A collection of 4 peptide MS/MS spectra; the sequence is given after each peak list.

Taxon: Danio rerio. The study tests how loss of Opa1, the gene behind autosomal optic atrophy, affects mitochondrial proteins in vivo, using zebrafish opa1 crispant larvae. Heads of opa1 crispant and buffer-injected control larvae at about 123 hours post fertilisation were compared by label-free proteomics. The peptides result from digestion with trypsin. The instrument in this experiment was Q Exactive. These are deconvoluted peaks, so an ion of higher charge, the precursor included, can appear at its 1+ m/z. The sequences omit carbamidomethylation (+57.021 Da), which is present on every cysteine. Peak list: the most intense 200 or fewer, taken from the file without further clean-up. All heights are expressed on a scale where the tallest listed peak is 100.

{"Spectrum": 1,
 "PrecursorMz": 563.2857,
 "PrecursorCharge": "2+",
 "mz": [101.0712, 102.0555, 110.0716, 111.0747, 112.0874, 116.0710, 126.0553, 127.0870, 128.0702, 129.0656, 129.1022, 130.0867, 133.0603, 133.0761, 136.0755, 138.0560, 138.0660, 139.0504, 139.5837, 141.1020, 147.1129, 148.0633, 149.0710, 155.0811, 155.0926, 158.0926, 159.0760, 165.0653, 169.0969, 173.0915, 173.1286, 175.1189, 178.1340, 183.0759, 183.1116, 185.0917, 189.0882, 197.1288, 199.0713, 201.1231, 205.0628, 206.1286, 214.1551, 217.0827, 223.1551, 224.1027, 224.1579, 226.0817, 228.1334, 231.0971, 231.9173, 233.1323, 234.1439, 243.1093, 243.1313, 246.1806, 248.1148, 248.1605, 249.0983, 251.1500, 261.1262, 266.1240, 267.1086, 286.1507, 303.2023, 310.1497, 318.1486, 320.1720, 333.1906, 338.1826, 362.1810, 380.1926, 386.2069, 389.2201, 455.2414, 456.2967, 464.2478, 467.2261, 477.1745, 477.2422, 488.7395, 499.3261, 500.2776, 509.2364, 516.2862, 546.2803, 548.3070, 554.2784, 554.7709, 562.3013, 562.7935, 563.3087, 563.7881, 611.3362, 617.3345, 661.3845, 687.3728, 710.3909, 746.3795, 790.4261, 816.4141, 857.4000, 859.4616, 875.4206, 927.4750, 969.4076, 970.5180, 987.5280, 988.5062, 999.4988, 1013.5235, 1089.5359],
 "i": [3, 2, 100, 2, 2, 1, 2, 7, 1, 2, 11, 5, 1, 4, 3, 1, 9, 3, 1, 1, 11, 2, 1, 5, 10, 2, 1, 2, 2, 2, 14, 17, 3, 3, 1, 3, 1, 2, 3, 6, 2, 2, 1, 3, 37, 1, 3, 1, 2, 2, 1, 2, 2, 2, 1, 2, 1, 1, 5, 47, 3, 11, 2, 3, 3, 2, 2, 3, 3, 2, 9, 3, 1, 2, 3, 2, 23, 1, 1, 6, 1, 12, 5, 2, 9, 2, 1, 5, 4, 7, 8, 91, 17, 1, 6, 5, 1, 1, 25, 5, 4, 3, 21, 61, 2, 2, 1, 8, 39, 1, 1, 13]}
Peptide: HLEETGGQVR (confident, 99%)
Error: -0.5 ppm
Matched intensity: 47%
Bond coverage: 6 of 9
Ion assignments: 175.1189 -> y1, 516.2862 -> y5, 617.3345 -> y6, 746.3795 -> y7, 875.4206 -> y8, 988.5062 -> y9, 251.1500 -> b2, 380.1926 -> b3, 509.2364 -> b4, 158.0926 -> y1-NH3, 362.1810 -> b3-H2O, 467.2261 -> b9-H2O²⁺, 223.1551 -> a2, 554.2784 -> prec-H2O²⁺, 554.7709 -> prec-NH3²⁺, 159.0760 -> int TG, 228.1334 -> int QV, 231.0971 -> int ET, 243.1093 -> int GGQ, 243.1313 -> int LE, 101.0712 -> imm Q, 102.0555 -> imm E, 110.0716 -> imm H, 112.0874 -> imm R-NH3, 111.0747 -> imm H iso1, 224.1579 -> a2 iso1

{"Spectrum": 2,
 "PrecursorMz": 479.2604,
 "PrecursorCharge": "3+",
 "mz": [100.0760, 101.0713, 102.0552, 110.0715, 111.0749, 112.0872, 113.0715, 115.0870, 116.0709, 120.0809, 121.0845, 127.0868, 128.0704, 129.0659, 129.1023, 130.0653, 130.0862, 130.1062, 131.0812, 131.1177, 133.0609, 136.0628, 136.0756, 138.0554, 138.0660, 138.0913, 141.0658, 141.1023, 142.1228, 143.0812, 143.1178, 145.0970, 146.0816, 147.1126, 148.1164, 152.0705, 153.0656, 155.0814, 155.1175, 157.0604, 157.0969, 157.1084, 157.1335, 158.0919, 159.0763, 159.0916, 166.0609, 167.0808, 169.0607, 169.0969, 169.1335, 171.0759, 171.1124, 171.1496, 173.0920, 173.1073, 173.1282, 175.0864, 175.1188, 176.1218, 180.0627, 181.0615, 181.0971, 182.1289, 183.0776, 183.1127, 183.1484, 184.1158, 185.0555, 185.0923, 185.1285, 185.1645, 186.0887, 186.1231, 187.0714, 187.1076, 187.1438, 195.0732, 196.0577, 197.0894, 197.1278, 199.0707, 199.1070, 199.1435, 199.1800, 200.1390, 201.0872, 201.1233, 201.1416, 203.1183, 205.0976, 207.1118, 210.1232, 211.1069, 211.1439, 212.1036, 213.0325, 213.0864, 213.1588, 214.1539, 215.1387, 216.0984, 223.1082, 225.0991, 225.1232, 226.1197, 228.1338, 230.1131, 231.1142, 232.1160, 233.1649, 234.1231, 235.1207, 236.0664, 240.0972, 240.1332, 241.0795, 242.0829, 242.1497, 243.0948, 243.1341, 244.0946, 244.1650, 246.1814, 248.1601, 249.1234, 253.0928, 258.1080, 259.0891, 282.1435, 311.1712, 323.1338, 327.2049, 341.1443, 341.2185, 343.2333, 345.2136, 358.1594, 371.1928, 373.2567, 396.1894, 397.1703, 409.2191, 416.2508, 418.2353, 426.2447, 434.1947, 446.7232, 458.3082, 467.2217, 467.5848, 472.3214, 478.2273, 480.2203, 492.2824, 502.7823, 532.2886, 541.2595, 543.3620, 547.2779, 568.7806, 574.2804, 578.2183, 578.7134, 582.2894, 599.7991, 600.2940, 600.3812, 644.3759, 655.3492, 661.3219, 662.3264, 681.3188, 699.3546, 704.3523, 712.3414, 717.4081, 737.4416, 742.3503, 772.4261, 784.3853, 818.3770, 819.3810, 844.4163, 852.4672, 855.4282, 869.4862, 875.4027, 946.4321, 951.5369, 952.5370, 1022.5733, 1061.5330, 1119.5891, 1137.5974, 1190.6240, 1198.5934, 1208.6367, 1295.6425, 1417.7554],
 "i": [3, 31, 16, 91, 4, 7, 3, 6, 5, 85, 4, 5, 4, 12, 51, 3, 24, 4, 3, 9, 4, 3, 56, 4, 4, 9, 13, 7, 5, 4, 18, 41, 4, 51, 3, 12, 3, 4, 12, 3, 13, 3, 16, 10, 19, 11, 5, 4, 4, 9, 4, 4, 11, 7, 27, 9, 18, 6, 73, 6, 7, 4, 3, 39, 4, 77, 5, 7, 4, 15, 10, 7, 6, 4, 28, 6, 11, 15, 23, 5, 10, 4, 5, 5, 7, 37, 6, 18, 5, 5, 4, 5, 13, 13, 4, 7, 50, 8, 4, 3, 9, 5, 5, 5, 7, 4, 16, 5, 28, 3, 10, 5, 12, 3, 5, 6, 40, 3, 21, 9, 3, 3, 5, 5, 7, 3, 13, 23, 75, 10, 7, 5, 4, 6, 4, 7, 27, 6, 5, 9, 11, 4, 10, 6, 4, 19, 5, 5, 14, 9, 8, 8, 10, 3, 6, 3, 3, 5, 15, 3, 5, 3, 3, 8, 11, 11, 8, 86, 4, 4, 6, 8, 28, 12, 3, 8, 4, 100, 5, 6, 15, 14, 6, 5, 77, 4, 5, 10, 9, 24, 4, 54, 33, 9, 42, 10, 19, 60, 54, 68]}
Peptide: QVADAVDHGAVVVR (confident, 99%)
Error: +1.0 ppm
Matched intensity: 33%
Bond coverage: 11 of 13
Ion assignments: 175.1188 -> y1, 373.2567 -> y3, 472.3214 -> y4, 543.3620 -> y5, 600.3812 -> y6, 737.4416 -> y7, 852.4672 -> y8, 951.5369 -> y9, 1022.5733 -> y10, 1137.5974 -> y11, 1208.6367 -> y12, 228.1338 -> b2, 157.1084 -> y1-H2O, 158.0919 -> y1-NH3, 502.7823 -> y10-H2O²⁺, 1119.5891 -> y11-H2O, 1190.6240 -> y12-H2O, 210.1232 -> b2-H2O, 211.1069 -> b2-NH3, 282.1435 -> b3-NH3, 396.1894 -> b4-H2O, 397.1703 -> b4-NH3, 467.2217 -> b5-H2O, 681.3188 -> b7-H2O, 818.3770 -> b8-H2O, 875.4027 -> b9-H2O, 946.4321 -> b10-H2O, 101.0713 -> a1, 200.1390 -> a2, 258.1080 -> int ADA, 327.2049 -> int GAVV, 110.0715 -> imm H, 112.0872 -> imm R-NH3, 111.0749 -> imm H iso1, 176.1218 -> y1 iso1, 201.1416 -> a2 iso1, 819.3810 -> b8-H2O iso1, 952.5370 -> y9 iso1

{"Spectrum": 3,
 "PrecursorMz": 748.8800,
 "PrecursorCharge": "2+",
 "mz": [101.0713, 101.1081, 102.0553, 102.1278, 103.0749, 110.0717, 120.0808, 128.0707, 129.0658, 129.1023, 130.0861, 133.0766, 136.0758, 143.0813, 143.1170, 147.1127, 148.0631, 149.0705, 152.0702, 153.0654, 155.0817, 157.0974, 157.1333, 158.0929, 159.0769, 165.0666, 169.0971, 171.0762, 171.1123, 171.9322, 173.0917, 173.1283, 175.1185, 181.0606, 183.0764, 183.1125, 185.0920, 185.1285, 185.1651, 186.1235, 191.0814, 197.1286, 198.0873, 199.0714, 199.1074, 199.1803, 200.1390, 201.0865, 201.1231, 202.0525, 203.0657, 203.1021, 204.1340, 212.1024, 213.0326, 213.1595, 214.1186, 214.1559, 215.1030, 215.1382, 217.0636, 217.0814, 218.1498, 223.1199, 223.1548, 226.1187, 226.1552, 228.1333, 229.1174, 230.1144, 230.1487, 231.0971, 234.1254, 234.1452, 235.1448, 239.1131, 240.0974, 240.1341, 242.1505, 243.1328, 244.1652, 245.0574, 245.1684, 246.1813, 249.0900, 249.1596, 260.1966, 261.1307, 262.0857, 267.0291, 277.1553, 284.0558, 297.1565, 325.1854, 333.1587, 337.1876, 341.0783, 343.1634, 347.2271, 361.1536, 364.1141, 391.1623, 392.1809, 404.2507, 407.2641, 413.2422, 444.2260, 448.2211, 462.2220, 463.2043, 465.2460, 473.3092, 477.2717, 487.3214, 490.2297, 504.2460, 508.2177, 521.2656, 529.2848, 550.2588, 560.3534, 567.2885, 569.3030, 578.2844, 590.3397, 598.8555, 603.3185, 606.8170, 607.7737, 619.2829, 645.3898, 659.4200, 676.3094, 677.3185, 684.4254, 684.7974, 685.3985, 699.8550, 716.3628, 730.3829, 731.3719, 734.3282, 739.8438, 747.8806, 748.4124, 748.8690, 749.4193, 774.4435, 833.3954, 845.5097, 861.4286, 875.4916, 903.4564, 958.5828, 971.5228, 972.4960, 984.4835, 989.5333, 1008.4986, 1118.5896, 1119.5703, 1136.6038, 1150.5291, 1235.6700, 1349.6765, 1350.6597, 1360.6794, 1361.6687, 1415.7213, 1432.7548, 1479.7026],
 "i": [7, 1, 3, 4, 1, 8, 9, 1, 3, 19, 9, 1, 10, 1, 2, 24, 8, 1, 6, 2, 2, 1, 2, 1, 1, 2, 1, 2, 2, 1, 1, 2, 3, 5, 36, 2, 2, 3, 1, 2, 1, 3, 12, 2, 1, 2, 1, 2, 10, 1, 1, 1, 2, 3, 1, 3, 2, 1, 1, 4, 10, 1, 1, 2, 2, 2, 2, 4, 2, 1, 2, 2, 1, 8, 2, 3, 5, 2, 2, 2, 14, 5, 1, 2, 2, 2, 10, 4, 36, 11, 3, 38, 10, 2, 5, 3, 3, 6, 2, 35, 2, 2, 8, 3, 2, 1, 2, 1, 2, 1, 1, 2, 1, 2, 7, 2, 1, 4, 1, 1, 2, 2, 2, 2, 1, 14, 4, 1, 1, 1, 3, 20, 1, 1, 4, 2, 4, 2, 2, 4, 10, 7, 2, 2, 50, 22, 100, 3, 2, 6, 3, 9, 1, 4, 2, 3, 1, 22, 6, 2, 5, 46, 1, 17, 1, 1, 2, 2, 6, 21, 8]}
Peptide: M[+15.9949]NVFNTDVRGLSK (confident, 99%)
Error: +0.1 ppm
Matched intensity: 32%
Bond coverage: 11 of 12
Ion assignments: 147.1127 -> y1, 234.1452 -> y2, 347.2271 -> y3, 404.2507 -> y4, 560.3534 -> y5, 659.4200 -> y6, 774.4435 -> y7, 875.4916 -> y8, 989.5333 -> y9, 1136.6038 -> y10, 1235.6700 -> y11, 262.0857 -> b2, 361.1536 -> b3, 508.2177 -> b4, 1150.5291 -> b10, 1350.6597 -> b12, 129.1023 -> y1-H2O, 130.0861 -> y1-NH3, 971.5228 -> y9-H2O, 1118.5896 -> y10-H2O, 1119.5703 -> y10-NH3, 198.0873 -> b2-CH4SO, 245.0574 -> b2-NH3, 297.1565 -> b3-CH4SO, 444.2260 -> b4-CH4SO, 333.1587 -> a3, 101.1081 -> imm K, 120.0808 -> imm F

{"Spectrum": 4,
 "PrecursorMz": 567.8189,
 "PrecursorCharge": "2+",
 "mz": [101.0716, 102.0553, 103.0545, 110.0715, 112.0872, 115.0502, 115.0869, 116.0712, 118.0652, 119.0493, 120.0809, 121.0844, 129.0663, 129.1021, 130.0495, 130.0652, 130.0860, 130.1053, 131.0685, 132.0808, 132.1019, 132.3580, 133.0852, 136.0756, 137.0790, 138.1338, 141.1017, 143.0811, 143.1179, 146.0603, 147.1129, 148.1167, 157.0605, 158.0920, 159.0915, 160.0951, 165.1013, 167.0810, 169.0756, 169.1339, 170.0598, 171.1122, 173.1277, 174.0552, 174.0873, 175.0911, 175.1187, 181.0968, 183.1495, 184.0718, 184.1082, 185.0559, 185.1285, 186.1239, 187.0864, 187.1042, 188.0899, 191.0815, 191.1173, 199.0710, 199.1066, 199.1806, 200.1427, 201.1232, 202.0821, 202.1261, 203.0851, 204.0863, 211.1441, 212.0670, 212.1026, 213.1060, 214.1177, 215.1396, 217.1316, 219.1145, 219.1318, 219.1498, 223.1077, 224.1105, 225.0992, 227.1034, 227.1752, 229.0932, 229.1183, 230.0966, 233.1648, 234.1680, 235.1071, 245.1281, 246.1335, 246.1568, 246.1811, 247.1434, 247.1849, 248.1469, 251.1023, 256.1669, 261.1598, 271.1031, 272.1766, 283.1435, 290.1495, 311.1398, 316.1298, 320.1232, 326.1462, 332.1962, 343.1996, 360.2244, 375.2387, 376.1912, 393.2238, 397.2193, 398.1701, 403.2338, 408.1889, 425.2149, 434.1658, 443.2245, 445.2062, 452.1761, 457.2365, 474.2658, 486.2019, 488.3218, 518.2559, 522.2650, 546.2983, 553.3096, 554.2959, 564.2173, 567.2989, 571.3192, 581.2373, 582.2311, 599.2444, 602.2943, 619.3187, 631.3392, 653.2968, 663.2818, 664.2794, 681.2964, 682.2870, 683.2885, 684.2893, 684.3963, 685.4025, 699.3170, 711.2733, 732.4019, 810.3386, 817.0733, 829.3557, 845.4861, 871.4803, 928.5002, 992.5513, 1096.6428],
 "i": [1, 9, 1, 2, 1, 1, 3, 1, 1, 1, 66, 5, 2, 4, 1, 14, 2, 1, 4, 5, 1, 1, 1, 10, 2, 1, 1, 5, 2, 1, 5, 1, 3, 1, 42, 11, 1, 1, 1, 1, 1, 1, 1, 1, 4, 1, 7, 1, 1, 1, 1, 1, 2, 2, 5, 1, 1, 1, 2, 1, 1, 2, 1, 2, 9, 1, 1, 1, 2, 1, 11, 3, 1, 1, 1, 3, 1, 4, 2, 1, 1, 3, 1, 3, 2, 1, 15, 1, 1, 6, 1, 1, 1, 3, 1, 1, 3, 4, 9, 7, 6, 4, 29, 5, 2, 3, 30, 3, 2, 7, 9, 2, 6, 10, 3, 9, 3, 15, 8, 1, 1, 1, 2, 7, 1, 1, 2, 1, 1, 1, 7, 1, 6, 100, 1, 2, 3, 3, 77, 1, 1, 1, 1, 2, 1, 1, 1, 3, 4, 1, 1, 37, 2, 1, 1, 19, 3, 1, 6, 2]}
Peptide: AAFILPEFAR (confident, 99%)
Error: -0.1 ppm
Matched intensity: 36%
Bond coverage: 8 of 9
Ion assignments: 175.1187 -> y1, 246.1568 -> y2, 393.2238 -> y3, 522.2650 -> y4, 619.3187 -> y5, 732.4019 -> y6, 845.4861 -> y7, 992.5513 -> y8, 143.0811 -> b2, 290.1495 -> b3, 403.2338 -> b4, 158.0920 -> y1-NH3, 602.2943 -> y5-NH3, 115.0869 -> a2, 375.2387 -> a4, 332.1962 -> int AFI, 445.2062 -> int PEFA, 102.0553 -> imm E, 112.0872 -> imm R-NH3, 120.0809 -> imm F, 121.0844 -> imm F iso1